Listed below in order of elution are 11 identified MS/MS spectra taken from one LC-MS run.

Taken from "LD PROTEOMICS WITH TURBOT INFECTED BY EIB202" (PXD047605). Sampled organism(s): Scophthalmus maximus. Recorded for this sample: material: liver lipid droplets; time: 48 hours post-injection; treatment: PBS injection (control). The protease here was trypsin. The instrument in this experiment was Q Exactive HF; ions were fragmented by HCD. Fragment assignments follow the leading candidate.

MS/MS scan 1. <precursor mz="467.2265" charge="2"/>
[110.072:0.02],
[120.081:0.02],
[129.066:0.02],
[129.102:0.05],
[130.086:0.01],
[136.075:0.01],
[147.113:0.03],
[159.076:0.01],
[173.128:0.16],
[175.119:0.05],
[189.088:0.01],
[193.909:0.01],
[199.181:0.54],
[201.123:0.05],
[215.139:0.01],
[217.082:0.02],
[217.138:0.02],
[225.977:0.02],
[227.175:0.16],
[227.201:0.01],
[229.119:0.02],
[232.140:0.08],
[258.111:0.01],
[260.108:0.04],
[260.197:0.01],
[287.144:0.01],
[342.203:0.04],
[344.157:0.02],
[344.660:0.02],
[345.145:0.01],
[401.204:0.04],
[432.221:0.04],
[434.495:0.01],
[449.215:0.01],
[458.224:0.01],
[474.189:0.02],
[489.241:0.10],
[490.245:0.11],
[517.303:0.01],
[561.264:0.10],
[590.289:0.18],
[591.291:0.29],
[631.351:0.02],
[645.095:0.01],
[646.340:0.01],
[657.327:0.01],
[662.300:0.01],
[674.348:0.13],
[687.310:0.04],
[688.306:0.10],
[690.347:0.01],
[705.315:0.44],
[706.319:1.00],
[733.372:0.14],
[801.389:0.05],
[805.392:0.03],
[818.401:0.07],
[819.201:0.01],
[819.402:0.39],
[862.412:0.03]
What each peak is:
ion	m/z
y5	674.348
y4	561.264
y1	175.119
y3	432.221
b3	260.108
y6	805.392
y7	862.412
b2	129.066
y5-17	657.327
parent-18^2+	458.224
Plausible peptides:
1. AGMLEQER | 0.90
Matched intensity: 10%
Bond coverage: 6 of 7
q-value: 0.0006
Neutral mass: 932.438 Da

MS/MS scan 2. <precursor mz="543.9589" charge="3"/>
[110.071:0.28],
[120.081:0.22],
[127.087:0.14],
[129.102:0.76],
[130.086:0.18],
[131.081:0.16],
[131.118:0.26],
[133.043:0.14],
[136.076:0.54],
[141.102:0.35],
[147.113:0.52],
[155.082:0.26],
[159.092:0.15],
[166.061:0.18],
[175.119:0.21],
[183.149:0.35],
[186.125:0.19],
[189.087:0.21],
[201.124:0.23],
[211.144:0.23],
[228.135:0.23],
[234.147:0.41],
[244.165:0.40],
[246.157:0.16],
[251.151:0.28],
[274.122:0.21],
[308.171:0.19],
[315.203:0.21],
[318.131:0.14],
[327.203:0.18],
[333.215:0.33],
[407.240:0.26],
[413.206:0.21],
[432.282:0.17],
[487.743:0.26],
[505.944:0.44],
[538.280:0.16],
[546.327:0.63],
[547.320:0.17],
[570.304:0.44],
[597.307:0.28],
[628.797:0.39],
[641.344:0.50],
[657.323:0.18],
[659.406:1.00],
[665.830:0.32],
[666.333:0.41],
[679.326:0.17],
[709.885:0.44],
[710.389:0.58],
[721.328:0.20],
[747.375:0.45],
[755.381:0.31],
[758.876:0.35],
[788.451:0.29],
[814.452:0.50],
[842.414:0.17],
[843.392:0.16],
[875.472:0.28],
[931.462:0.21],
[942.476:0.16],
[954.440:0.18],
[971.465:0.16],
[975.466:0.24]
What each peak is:
ion	m/z
y6	659.406
y1-18	129.102
y5	546.327
immonium Y	136.076
y1	147.113
b6	641.344
b5	570.304
y2	234.147
y3	333.215
b7	755.381
y7	788.451
immonium H	110.071
b2	251.151
y8	875.472
b4	407.240
int. LN	228.135
b8-17^2+	413.206
y3-18	315.203
b3	308.171
b9-17	954.440
y1-17	130.086
int. LNV	327.203
b8	842.414
y4	432.282
b9	971.465
parent-17^3+	538.280
Plausible peptides:
1. IHGVYANSELNVVSK | 0.99
Matched intensity: 47%
Bond coverage: 13 of 14
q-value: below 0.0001
Neutral mass: 1628.855 Da

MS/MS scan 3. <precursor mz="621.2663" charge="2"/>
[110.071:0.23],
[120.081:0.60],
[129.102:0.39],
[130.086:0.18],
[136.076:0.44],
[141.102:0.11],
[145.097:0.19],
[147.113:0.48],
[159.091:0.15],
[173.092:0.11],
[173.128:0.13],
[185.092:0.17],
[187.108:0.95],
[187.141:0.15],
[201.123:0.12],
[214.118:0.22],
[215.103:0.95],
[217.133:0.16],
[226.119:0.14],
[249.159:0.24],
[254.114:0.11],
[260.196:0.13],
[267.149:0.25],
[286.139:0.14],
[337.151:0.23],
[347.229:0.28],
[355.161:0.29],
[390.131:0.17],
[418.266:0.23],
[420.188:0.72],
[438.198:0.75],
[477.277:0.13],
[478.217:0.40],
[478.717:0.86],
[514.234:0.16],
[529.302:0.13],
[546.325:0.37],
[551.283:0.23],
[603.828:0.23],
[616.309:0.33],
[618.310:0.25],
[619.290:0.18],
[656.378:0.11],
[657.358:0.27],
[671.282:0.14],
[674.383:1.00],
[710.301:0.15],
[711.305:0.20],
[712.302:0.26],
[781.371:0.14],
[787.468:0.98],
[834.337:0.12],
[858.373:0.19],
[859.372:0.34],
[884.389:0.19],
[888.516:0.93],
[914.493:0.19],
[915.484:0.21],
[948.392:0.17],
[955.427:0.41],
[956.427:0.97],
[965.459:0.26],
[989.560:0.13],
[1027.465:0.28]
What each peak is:
ion	m/z
y1	147.113
immonium Y	136.076
y1-18	129.102
y6	618.310
y1-17	130.086
b3	390.131
y7	781.371
y2	260.196
Plausible peptides:
1. (pyro)-QYDAYGEDGLK | 0.90
Matched intensity: 11%
Bond coverage: 5 of 10
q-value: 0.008
Neutral mass: 1240.518 Da

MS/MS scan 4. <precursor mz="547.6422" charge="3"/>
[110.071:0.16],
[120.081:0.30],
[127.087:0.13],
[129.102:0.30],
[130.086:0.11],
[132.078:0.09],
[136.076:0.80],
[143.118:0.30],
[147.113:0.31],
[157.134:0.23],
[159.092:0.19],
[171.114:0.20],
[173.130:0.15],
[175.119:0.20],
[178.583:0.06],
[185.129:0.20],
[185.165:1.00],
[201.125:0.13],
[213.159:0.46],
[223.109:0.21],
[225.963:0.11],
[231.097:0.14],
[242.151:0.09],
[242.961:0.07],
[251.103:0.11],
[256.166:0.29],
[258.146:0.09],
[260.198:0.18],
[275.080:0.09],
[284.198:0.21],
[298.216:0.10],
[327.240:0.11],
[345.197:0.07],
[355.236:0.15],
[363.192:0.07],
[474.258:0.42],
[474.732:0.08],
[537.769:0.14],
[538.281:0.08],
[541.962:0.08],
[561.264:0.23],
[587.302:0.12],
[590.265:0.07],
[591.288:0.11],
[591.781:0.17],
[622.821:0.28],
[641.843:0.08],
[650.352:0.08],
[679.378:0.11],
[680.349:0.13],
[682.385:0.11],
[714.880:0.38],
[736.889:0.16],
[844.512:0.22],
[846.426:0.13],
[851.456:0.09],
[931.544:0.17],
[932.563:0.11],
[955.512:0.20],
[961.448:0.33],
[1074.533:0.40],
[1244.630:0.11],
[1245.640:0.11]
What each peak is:
ion	m/z
a2	185.165
b2	213.159
y4	474.258
y9	1074.533
y13^2+	714.880
y8	961.448
y1	147.113
y1-18	129.102
int. AIA	256.166
y11^2+	622.821
b3	284.198
int. VAIA	355.236
y9^2+	537.769
y7	846.426
y10^2+	587.302
y1-17	130.086
y11 isotope	1245.640
y11	1244.630
y12^2+	679.378
y2-18	258.146
parent-17^3+	541.962
Plausible peptides:
1. LVAIAVIDEKDPTEK | 0.99
Matched intensity: 46%
Bond coverage: 9 of 14
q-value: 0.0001
Neutral mass: 1639.905 Da

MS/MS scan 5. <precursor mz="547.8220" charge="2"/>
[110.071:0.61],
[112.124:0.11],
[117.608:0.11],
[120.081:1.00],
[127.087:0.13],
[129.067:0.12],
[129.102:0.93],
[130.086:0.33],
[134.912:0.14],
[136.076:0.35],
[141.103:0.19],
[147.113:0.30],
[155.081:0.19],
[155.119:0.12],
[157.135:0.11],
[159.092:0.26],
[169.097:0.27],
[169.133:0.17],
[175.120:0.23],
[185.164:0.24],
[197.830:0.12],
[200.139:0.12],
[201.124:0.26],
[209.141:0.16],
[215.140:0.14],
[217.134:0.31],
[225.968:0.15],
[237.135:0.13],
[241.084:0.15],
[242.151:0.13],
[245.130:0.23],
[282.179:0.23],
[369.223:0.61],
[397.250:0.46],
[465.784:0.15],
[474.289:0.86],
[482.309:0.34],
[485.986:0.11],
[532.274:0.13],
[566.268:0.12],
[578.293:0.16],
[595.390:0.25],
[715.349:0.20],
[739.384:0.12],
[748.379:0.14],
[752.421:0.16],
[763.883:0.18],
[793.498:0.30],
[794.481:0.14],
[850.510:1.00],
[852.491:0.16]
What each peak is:
ion	m/z
immonium F	120.081
y8	850.510
y9^2+	474.289
y3	369.223
y7^2+	397.250
y4	482.309
a2	217.134
y7	793.498
y5	595.390
y1	175.120
b2	245.130
int. PG	155.081
int. TI	215.140
int. PG-28	127.087
Plausible peptides:
1. FPGPTIIPPR | 0.99
Matched intensity: 44%
Bond coverage: 7 of 9
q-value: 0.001
Source protein: Phospholipid/glycerol acyltransferase domain-containing protein (agpat3, A0A8D3D3A0)
Protein's organism: Scophthalmus maximus
Neutral mass: 1093.629 Da

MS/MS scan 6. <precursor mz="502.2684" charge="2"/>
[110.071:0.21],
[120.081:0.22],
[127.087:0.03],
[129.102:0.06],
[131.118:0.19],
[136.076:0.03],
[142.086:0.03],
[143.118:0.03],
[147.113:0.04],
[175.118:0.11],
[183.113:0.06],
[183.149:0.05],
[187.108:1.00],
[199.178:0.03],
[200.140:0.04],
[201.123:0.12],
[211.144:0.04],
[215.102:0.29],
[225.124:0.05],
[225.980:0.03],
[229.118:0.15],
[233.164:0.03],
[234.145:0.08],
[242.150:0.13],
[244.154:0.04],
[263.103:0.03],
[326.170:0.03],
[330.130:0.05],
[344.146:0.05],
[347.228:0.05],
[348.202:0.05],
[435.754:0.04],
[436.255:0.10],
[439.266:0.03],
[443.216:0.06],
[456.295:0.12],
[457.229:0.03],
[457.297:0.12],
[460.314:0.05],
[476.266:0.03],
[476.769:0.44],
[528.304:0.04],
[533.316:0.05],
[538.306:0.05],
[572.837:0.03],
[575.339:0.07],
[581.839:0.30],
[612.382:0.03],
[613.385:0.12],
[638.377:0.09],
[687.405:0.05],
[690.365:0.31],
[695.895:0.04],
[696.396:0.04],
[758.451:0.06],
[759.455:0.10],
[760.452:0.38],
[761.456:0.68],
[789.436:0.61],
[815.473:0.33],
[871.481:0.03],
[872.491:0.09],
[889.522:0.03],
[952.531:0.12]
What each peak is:
ion	m/z
a2	187.108
y7	789.436
y6	690.365
b2	215.102
y2	234.145
y5	575.339
int. VDDL	443.216
y1-18	129.102
y3	347.228
y4	460.314
int. VDD	330.130
int. DDL	344.146
y1	147.113
y8-18^2+	435.754
int. DDLL	457.229
y8-17	871.481
Plausible peptides:
1. DVVDDLLSK | 0.99
Matched intensity: 35%
Bond coverage: 7 of 8
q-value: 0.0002
Source protein: Exocyst complex component 3 (exoc3, A0A8D3E4G4)
Protein's organism: Scophthalmus maximus
Neutral mass: 1002.522 Da

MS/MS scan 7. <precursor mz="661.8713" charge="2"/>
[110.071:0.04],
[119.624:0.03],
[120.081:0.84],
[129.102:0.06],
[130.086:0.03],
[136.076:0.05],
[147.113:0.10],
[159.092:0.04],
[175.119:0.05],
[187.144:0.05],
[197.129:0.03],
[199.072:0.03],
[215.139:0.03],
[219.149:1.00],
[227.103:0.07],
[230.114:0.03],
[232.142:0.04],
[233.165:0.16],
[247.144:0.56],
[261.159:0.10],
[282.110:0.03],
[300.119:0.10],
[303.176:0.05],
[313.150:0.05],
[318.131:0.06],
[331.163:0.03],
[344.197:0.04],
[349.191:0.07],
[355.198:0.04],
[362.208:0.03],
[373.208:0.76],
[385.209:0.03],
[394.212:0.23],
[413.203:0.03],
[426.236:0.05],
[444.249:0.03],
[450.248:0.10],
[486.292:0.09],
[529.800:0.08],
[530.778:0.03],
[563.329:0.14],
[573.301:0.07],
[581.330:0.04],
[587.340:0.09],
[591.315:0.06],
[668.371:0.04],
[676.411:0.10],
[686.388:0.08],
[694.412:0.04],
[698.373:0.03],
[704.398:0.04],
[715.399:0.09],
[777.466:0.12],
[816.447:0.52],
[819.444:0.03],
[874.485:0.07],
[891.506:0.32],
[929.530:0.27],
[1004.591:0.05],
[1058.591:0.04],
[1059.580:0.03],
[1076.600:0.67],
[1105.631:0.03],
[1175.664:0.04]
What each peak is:
ion	m/z
a2	219.149
immonium F	120.081
y3	373.208
y9	1076.600
b2	247.144
y7	816.447
y8	929.530
b3	394.212
int. FL-28	233.165
y1	147.113
int. FL	261.159
y6	715.399
y4	486.292
y5	587.340
y9-18^2+	529.800
int. PE	227.103
y1-18	129.102
int. LT-28	187.144
int. TQT-18	313.150
y9-18	1058.591
y3-18	355.198
int. FLT-18	344.197
y10	1175.664
int. LT-18	197.129
int. TQ	230.114
b7-18	819.444
int. LTQT	444.249
y6-17	698.373
y9-17	1059.580
int. LT	215.139
y1-17	130.086
int. TQT	331.163
int. FLT	362.208
Plausible peptides:
1. FVFLTQTIPEK | 0.99
Matched intensity: 75%
Bond coverage: 9 of 10
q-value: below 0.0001
Neutral mass: 1321.728 Da
Likely co-fragmented peptide: ESTINTLLFAGR (2+, m/z 661.36): y1 175.119, y2 232.142, y3 303.176, b3 318.131, y4 450.248, y5 563.329, y6 676.411, y7 777.466, y8 891.506, y9 1004.591, y10 1105.631

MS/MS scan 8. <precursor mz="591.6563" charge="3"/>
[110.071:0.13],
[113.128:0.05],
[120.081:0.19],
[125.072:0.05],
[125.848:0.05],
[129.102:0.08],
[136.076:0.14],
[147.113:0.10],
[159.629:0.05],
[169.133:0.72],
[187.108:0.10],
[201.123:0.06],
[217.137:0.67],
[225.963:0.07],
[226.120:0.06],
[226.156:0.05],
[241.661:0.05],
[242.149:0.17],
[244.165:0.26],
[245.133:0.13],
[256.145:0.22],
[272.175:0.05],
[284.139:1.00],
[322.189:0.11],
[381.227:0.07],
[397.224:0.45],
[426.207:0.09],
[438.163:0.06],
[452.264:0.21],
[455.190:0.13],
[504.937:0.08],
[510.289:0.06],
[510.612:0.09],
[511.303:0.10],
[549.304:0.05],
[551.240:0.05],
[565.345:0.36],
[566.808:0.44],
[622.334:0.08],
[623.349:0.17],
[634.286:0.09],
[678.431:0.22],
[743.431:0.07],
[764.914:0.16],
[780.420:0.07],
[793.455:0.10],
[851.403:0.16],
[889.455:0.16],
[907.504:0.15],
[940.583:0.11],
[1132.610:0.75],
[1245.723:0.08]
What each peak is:
ion	m/z
int. PW	284.139
y10	1132.610
a2	217.137
y7^2+	397.224
y10^2+	566.808
y5	565.345
y2	244.165
y6	678.431
int. PW-28	256.145
y4	452.264
y11^2+	623.349
y13^2+	764.914
y8	907.504
immonium H	110.071
int. PQND	455.190
b2	245.133
int. LAH	322.189
y7	793.455
y1	147.113
int. PWIPQ	622.334
y1-18	129.102
y3	381.227
int. PQ	226.120
y2-18	226.156
Plausible peptides:
1. LMPWIPQNDLLAHPK | 0.99
Matched intensity: 67%
Bond coverage: 11 of 14
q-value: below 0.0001
Neutral mass: 1771.947 Da

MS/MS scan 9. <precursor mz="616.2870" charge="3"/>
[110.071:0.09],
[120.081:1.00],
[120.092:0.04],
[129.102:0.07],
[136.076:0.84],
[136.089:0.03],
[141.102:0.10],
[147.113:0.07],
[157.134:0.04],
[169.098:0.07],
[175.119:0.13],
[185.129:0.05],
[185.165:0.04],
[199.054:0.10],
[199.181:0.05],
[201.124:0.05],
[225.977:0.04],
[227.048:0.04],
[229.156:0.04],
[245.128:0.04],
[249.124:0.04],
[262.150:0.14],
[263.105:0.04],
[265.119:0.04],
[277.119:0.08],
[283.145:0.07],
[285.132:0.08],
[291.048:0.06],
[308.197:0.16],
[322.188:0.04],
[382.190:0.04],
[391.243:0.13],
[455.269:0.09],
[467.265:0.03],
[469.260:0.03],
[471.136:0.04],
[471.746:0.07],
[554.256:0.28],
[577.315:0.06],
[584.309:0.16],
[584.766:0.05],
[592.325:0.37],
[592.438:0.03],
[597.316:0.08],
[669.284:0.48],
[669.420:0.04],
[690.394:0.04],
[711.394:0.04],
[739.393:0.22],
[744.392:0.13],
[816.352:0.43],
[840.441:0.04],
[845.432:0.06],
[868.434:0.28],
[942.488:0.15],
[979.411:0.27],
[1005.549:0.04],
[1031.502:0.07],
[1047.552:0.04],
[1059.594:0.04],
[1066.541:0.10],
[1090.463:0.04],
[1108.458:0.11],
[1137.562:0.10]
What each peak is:
ion	m/z
immonium F	120.081
immonium Y	136.076
y5	669.284
y6	816.352
b5	592.325
y4	554.256
b7	868.434
y7	979.411
b6	739.393
int. PPLFE	584.309
int. PPL	308.197
y2	262.150
y1	175.119
y8	1108.458
int. FPPL	455.269
immonium H	110.071
b2	285.132
int. FE	277.119
b8	1031.502
int. FE-28	249.124
int. FD	263.105
y2-17	245.128
b3	382.190
a6	711.394
a7	840.441
Plausible peptides:
1. HFPPLFEYFDYESR | 0.99
Matched intensity: 70%
Bond coverage: 10 of 13
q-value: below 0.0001
Neutral mass: 1845.839 Da

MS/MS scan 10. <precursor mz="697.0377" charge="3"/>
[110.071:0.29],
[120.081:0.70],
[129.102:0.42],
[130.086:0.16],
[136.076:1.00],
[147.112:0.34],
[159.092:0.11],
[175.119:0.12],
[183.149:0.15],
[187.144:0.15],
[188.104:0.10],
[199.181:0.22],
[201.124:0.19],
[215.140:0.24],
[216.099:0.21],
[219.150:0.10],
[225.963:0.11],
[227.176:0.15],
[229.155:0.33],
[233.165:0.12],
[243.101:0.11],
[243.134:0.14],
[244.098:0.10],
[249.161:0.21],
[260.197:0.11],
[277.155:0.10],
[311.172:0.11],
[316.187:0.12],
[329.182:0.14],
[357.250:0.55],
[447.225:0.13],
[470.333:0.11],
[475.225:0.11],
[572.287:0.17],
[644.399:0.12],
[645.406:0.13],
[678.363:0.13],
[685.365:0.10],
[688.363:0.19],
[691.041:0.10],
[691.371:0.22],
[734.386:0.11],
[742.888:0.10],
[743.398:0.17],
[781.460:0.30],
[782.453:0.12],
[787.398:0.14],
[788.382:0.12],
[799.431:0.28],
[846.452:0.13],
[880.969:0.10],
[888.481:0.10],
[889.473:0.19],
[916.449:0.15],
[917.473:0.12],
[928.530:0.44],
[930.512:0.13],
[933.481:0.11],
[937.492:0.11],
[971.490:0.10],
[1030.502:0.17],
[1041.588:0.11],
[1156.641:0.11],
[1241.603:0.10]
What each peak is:
ion	m/z
immonium Y	136.076
immonium F	120.081
y3	357.250
y8	928.530
y1-18	129.102
y1	147.112
y7	781.460
immonium H	110.071
y14^2+	799.431
int. LE-28	215.140
parent-17^3+	691.371
b2	216.099
int. LY-28	249.161
int. SL	201.124
b9-18	1030.502
y1-17	130.086
b8-18	916.449
int. LE	243.134
b3	329.182
b7-18	787.398
y12^2+	678.363
b7-17	788.382
y2	260.197
b4-17	475.225
y4	470.333
b3-18	311.172
b6	734.386
y9	1041.588
y16^2+	937.492
int. LY	277.155
y15^2+	880.969
parent-18^3+	691.041
a2	188.104
y13^2+	742.888
Plausible peptides:
1. QSLYLEAENLFSSHIPLK | 0.99
Matched intensity: 66%
Bond coverage: 12 of 17
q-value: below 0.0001
Source protein: Proteasome activator complex subunit 2 (PSME2, A0A2U9CWL0)
Protein's organism: Scophthalmus maximus
Neutral mass: 2088.091 Da

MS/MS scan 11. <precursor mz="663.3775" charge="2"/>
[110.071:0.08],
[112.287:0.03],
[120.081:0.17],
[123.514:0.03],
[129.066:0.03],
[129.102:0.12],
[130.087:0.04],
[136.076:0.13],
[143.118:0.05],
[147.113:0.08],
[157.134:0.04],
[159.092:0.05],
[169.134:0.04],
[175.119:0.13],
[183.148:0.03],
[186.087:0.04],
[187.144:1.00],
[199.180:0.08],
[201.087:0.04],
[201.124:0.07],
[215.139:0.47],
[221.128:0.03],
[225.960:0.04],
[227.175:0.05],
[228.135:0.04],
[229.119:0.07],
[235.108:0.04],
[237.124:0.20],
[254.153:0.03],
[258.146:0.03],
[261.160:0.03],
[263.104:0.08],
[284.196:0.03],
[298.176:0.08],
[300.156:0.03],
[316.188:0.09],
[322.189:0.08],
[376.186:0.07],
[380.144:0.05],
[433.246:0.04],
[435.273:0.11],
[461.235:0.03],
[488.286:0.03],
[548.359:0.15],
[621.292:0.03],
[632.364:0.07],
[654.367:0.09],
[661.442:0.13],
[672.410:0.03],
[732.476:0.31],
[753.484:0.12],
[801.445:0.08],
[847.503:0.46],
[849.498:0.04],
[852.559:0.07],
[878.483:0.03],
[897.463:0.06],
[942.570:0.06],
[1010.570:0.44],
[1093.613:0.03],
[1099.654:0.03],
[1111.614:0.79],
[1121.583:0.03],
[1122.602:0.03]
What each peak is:
ion	m/z
a2	187.144
y9	1111.614
b2	215.139
y7	847.503
y8	1010.570
y6	732.476
immonium F	120.081
y4	548.359
y5	661.442
y1	175.119
immonium Y	136.076
y3	435.273
b3	316.188
parent-18^2+	654.367
b3-18	298.176
int. LL-28	199.180
y2	322.189
int. LL	227.175
int. TYD	380.144
y9-18	1093.613
int. LF	261.160
b4-18	461.235
int. DAL	300.156
Plausible peptides:
1. TLTYDALLLFR | 0.99
Matched intensity: 69%
Bond coverage: 9 of 10
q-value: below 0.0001
Neutral mass: 1324.740 Da